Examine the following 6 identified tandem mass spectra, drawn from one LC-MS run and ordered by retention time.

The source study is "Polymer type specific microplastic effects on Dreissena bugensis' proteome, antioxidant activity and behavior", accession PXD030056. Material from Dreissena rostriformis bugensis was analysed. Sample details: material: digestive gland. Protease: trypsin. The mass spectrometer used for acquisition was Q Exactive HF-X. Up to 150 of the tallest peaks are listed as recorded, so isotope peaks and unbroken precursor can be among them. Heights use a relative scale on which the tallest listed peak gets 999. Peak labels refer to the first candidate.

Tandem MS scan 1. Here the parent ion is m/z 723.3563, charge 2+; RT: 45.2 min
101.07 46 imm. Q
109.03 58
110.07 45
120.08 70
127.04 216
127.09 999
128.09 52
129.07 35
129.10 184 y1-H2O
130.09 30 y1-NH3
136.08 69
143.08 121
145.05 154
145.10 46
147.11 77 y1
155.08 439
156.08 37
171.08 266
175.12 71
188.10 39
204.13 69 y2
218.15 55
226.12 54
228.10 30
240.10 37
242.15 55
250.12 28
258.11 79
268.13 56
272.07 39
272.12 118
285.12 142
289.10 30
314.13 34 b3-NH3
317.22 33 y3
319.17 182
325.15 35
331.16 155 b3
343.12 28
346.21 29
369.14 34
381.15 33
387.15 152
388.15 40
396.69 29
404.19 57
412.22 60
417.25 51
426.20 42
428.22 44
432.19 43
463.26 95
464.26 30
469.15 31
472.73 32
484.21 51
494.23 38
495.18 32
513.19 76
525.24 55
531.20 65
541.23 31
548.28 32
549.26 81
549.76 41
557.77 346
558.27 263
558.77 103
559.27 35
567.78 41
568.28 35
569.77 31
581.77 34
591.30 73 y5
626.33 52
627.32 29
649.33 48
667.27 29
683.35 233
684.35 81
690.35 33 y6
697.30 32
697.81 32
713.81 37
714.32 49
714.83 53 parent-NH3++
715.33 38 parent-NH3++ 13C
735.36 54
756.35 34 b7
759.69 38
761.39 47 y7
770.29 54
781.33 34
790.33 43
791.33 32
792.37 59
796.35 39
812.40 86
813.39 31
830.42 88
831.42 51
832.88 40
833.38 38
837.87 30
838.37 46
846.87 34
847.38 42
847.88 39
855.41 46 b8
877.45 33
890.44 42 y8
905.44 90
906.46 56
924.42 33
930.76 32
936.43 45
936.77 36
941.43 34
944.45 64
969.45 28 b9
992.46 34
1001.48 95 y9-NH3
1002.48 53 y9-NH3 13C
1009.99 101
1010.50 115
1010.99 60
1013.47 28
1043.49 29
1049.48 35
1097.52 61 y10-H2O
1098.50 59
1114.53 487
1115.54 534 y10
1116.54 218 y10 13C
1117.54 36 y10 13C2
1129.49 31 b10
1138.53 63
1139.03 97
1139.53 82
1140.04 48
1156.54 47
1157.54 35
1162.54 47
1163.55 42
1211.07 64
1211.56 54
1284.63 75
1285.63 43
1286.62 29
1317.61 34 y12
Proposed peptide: KSDPQEAVNC(cam)LGK
Conf.: 0.99
Competing matches: nothing close
Calculated monoisotopic mass: 1444.6980 Da | Precursor mass error: +0.0 ppm
Probably co-isolated: QC(cam)NTEYTMAQAK [z=2] - 218.15 y2 | 289.10 b2 | 346.21 y3 | 417.25 y4 | 548.28 y5 | 649.33 y6 | 812.40 y7

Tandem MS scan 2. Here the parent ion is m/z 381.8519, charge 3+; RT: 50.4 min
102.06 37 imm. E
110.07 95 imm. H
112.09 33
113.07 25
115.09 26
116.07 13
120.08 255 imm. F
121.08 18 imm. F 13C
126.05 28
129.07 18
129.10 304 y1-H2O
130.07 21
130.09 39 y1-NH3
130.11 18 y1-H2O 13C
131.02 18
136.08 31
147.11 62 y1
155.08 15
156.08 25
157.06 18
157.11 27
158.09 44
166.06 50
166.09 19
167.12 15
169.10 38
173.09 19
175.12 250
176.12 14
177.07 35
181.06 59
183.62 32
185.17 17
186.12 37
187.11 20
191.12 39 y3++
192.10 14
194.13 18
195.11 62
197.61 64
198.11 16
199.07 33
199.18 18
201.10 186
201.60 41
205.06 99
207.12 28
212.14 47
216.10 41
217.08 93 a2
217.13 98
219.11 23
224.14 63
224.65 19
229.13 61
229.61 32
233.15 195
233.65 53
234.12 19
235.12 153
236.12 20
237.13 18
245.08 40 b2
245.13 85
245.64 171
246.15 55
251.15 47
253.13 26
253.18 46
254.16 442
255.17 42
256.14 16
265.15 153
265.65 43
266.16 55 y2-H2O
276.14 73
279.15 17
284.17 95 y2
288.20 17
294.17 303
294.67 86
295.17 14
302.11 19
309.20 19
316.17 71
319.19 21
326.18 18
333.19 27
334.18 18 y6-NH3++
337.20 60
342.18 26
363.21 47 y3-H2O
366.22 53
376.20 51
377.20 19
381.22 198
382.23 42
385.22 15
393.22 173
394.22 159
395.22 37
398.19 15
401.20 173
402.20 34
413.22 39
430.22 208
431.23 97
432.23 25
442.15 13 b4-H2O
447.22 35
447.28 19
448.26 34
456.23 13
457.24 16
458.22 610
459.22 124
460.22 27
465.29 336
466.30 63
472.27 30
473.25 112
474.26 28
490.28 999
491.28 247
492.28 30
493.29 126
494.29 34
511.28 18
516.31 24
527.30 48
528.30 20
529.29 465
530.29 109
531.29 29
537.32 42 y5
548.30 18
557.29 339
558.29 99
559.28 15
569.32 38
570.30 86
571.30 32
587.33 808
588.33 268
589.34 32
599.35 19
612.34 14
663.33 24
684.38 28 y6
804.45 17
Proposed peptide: DETNFGVPHK
Conf.: 0.90
Competing matches: nothing close
Calculated monoisotopic mass: 1142.5356 Da | Precursor mass error: -1.5 ppm

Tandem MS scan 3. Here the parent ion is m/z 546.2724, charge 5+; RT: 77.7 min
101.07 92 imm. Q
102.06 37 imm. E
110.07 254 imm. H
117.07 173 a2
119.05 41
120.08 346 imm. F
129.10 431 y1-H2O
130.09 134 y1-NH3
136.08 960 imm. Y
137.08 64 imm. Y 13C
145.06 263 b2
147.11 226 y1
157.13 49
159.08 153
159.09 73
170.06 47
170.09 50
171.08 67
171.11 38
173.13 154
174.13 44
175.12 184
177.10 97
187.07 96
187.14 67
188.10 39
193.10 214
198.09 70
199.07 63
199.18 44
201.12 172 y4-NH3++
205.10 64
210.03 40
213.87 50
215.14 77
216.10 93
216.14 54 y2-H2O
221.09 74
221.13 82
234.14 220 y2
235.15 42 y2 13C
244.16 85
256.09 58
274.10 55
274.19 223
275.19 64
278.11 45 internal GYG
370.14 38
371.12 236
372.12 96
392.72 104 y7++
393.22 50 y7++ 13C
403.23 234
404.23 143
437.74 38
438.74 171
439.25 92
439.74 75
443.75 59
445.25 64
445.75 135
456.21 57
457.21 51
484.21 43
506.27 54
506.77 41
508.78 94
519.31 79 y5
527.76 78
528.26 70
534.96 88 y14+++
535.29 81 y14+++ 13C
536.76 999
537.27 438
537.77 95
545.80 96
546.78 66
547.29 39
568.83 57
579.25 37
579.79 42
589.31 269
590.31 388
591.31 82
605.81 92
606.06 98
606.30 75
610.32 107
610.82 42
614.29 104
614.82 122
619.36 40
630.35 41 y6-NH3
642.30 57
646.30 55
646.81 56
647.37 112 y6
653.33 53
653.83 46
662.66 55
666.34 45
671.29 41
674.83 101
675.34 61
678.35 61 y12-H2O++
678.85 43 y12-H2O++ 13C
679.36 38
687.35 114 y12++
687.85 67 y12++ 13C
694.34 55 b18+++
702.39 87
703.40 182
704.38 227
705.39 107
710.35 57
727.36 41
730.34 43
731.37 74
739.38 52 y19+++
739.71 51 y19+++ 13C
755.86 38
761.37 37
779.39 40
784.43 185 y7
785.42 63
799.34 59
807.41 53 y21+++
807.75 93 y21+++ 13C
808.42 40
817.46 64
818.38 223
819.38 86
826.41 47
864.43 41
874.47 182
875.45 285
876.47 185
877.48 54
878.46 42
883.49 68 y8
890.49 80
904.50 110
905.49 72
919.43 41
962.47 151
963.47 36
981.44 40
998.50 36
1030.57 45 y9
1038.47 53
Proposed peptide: SGYGFINRDDTKEDVFVHQTAISK
Conf.: 0.99
Competing matches: nothing close
Calculated monoisotopic mass: 2726.3300 Da | Precursor mass error: -1.6 ppm

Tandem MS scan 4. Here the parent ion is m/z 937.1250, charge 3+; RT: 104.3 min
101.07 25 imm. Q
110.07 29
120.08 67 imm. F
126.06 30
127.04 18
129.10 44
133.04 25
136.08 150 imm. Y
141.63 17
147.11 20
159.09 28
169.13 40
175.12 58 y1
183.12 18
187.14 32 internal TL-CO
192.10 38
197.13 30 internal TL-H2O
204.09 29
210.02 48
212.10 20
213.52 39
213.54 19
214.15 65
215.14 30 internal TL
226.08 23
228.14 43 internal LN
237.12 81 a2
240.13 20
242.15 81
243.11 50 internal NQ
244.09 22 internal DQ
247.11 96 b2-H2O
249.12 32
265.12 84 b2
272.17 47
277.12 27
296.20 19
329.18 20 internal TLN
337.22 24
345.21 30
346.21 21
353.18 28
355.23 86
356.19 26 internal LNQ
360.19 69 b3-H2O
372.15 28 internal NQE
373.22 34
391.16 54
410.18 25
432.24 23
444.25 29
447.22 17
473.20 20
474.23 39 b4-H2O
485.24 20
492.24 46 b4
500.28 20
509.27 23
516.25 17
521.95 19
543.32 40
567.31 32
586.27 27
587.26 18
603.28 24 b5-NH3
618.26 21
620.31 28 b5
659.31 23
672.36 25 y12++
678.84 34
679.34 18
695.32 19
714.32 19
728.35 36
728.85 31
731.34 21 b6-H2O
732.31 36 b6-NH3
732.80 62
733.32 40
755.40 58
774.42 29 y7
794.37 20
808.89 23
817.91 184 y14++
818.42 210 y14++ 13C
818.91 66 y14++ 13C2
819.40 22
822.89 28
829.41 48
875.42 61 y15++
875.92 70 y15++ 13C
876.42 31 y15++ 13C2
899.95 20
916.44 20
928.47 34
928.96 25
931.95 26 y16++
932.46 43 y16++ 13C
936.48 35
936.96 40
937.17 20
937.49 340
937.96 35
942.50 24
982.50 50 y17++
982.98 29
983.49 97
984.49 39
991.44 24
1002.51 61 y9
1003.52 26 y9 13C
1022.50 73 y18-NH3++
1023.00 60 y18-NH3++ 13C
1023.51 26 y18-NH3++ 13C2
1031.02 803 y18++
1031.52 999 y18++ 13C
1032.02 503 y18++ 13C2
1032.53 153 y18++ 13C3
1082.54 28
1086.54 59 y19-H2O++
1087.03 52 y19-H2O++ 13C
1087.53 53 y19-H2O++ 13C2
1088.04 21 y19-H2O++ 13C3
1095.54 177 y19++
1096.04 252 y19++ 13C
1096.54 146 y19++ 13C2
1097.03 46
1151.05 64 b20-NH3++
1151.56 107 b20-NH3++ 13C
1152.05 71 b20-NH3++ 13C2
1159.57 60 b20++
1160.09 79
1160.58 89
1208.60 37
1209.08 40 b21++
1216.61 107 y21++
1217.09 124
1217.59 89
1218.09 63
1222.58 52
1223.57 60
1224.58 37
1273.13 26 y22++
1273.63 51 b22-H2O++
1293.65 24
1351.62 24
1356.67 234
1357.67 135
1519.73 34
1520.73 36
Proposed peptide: YTLNQEPTLDQYGQRPMPANVFAR
Conf.: 0.99
Competing matches: nothing close
Calculated monoisotopic mass: 2808.3653 Da | Precursor mass error: -4.3 ppm

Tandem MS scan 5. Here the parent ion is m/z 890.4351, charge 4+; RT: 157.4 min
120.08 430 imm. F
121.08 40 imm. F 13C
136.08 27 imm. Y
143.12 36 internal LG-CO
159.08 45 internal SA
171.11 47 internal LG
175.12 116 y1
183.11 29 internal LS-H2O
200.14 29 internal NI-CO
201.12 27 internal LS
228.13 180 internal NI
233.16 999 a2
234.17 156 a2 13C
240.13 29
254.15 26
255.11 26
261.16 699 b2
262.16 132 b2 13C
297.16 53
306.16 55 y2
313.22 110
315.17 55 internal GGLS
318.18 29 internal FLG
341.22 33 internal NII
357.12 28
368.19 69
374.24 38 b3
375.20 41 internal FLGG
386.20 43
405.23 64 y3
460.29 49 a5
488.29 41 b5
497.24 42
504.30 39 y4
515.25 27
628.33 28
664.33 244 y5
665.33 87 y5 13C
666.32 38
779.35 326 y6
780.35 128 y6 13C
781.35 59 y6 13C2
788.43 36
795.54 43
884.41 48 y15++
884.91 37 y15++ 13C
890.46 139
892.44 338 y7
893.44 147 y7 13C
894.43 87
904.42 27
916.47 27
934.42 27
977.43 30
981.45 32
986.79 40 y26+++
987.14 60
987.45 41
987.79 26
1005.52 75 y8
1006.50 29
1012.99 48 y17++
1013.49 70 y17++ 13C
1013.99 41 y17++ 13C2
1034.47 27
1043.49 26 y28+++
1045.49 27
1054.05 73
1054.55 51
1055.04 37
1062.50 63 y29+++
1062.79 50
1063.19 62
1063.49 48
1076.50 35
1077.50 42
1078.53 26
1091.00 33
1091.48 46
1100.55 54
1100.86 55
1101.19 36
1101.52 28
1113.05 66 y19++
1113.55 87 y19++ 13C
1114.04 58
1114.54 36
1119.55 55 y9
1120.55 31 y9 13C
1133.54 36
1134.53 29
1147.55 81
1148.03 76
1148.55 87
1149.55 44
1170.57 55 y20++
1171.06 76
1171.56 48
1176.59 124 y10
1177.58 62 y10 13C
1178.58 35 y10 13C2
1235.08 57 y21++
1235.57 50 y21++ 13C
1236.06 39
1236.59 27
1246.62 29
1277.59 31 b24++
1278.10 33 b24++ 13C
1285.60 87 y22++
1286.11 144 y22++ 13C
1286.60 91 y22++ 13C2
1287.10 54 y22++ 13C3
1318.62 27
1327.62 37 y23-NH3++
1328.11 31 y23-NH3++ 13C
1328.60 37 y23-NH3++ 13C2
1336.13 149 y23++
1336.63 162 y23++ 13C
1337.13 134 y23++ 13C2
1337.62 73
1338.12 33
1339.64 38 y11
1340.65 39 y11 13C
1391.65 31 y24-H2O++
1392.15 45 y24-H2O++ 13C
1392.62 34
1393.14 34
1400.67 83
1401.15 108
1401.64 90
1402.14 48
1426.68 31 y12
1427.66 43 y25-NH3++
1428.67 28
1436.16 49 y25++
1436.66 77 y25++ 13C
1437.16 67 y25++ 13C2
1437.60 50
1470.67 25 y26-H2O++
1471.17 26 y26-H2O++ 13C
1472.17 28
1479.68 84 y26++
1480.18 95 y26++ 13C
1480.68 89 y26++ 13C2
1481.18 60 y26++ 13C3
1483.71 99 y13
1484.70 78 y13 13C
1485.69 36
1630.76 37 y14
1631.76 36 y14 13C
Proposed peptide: IFLGGLSAETTEDSIKEHFGSYGNIIDC(cam)VVMR
Conf.: 0.99
Competing matches: nothing close
Calculated monoisotopic mass: 3557.7171 Da | Precursor mass error: -1.6 ppm

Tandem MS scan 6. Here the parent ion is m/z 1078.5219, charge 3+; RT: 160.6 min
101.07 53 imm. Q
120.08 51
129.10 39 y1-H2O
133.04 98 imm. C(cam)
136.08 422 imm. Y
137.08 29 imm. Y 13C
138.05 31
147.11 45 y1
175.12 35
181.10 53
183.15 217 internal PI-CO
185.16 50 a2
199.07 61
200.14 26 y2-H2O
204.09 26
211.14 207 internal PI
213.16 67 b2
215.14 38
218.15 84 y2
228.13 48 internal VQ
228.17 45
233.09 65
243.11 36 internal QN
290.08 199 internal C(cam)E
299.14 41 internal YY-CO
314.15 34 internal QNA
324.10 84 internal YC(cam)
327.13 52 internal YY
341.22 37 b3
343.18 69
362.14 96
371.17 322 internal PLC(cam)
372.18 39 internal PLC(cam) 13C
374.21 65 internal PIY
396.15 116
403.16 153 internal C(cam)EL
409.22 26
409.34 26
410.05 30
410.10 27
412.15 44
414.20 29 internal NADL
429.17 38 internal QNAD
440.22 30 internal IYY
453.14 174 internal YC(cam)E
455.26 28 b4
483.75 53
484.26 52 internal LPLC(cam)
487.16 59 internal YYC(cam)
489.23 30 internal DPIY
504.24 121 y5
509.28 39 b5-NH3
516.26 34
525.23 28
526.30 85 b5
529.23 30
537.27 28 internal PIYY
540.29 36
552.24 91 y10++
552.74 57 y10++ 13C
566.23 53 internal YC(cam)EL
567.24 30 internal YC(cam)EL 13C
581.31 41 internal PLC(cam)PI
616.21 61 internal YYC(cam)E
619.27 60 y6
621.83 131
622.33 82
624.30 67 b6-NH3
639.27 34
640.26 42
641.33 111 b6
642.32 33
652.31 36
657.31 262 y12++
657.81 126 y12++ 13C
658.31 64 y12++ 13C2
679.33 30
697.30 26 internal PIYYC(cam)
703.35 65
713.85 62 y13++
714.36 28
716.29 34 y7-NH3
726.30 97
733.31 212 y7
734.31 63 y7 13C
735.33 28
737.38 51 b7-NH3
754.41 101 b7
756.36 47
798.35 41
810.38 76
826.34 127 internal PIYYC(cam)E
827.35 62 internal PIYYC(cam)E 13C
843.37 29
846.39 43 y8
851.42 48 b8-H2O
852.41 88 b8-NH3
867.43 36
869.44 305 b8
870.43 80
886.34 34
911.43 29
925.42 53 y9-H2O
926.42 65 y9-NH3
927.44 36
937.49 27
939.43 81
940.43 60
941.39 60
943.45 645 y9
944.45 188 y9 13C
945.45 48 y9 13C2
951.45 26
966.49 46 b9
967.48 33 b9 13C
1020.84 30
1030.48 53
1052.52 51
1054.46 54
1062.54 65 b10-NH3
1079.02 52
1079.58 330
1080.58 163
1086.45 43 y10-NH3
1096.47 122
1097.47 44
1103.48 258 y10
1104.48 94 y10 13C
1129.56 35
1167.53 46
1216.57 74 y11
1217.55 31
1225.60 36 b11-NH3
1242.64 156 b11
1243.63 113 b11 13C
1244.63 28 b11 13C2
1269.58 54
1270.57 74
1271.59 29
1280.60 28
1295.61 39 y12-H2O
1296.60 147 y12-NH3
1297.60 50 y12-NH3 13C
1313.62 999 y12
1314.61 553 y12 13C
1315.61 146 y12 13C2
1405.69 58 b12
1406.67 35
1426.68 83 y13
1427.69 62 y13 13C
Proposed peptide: IVQNADLDPIYYC(cam)ELLPLC(cam)PINDNGDAK
Conf.: 0.99
Competing matches: nothing close
Calculated monoisotopic mass: 3232.5421 Da | Precursor mass error: +0.6 ppm